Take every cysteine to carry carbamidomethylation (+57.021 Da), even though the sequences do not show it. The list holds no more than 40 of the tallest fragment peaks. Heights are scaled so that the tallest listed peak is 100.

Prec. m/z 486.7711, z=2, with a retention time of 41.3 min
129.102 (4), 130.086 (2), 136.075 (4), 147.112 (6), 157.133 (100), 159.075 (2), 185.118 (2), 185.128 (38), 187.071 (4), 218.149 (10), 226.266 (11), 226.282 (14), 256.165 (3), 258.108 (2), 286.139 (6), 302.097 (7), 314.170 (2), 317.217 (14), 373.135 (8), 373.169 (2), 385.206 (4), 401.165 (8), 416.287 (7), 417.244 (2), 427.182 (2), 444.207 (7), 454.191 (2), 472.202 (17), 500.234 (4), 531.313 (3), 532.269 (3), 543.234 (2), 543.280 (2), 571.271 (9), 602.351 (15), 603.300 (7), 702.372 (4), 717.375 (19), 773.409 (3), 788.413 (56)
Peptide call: ALADADVVAK
Match probability: 0.99
Alternative assignments: none
Modified residues: none
Monoisotopic mass: 971.5288 Da
Intensity explained: 76%
Taxon: Chlamydomonas reinhardtii
Order not shown by the fragments: A1-L2
Marked peaks:
129.10: y1-H2O
130.09: y1-NH3
147.11: y1
157.13: a2
159.08: internal AD-CO
185.13: b2
187.07: internal AD
218.15: y2
256.17: b3
258.11: internal ADA
286.14: internal ADV
302.10: internal DAD
314.17: internal DVV
317.22: y3
373.14: internal ADAD
385.21: internal ADVV
401.17: internal DADV
416.29: y4
531.31: y5
602.35: y6
717.38: y7
788.41: y8

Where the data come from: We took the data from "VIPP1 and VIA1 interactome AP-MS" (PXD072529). Species in the dataset: Synechocystis sp. PCC 6803 and Chlamydomonas reinhardtii. Sample conditions: extract: co-immunoprecipitation eluate, in-gel trypsin digest. Digestion protease: trypsin. The fragmentation method was HCD.